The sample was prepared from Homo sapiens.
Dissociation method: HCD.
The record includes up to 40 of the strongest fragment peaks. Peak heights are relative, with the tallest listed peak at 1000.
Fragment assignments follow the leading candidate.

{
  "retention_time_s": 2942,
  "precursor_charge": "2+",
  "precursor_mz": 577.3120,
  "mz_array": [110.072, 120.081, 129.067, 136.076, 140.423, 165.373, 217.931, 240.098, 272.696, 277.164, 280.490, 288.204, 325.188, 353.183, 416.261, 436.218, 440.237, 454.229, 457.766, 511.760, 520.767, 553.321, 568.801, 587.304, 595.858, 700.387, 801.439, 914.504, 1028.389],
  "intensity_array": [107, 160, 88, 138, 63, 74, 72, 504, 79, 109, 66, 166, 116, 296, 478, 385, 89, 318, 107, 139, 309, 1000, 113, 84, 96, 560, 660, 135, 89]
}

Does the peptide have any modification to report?
Yes, it bears cyclisation to pyroglutamate on the N-terminus.

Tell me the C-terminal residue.
Leucine or isoleucine, L/I.

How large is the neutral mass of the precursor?
1152.609 Da, obtained as 2 × (m/z − 1.00728).

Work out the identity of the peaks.
  288.204 y2
  416.261 y3
  553.321 y4
  277.164 y4^2
  700.387 y5
  801.439 y6
  457.766 y7^2
  240.098 b2
  353.183 b3
  454.229 b4
  511.760 b8^2
  436.218 b4-18
  325.188 a3
  568.801 precursor-17^2
  110.072 imm. H
  120.081 imm. F

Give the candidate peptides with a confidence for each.
[Gln->pyro-Glu]-QQLTFHQRI
Confidence in the match: 99%

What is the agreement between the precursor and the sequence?
With a calculated m/z of 577.3093, the error comes to +4.7 ppm.

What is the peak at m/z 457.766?
The m/z 457.766 peak is y7^2, meaning the last 7 residues (LTFHQRI), charge 2+.